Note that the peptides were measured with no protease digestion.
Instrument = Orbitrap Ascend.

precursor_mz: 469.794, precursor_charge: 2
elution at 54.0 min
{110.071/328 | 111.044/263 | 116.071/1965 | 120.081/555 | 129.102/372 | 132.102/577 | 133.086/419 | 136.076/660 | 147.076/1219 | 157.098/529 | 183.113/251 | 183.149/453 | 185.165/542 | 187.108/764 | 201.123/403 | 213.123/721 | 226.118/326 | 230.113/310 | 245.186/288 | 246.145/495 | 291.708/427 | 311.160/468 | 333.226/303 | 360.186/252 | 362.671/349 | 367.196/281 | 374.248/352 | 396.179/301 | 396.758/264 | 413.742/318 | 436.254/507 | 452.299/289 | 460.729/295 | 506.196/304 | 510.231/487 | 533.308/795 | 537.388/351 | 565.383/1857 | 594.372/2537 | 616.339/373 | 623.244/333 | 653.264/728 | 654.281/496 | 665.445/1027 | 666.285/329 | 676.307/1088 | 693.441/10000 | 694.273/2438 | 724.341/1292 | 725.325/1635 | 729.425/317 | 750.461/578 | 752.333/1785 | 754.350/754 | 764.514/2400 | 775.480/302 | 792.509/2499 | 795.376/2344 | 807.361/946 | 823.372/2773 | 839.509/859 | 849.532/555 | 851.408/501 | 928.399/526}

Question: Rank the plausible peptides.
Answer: VPRVIQVGA
Estimated probability: 0.99
Not ruled out: none

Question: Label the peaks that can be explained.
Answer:
147.076	y2
246.145	y3
839.509	y8
452.299	b4
565.383	b5
693.441	b6
792.509	b7
396.758	b7^2
849.532	b8
775.480	b7-NH3
537.388	a5
665.445	a6
764.514	a7
594.372	internal-PRVIQ